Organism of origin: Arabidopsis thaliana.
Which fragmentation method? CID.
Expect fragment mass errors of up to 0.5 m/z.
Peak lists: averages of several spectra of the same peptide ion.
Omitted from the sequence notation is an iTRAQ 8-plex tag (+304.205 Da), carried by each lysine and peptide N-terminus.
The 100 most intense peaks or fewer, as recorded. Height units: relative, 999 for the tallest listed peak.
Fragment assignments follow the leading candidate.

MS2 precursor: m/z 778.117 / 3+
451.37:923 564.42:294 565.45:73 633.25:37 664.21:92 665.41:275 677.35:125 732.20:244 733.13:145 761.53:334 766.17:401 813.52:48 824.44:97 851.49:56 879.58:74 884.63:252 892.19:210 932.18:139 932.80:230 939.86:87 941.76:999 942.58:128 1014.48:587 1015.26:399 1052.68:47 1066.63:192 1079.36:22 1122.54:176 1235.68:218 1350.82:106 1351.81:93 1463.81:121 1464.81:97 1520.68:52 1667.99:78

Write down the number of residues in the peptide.
A total of 16 residues.

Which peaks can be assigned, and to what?
- 451.37: y1
- 665.41: y3
- 677.35: b4
- 824.44: b5
- 1122.54: b8
- 1235.68: b9
- 1350.82: b10
- 1463.81: b11
- 732.20: b11^2
- 1520.68: b12
- 1667.99: b13
- 941.76: b15^2
- 851.49: y5-H2O
- 932.80: b15-H2O^2
- 1351.81: b10+i
- 1464.81: b11+i

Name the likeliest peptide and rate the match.
GLSDFNLALDLGFLTK - 95%

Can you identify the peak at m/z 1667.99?
The peak at m/z 1667.99 is the ion b13, which here means the first 13 residues (GLSDFNLALDLGF), charge 1+.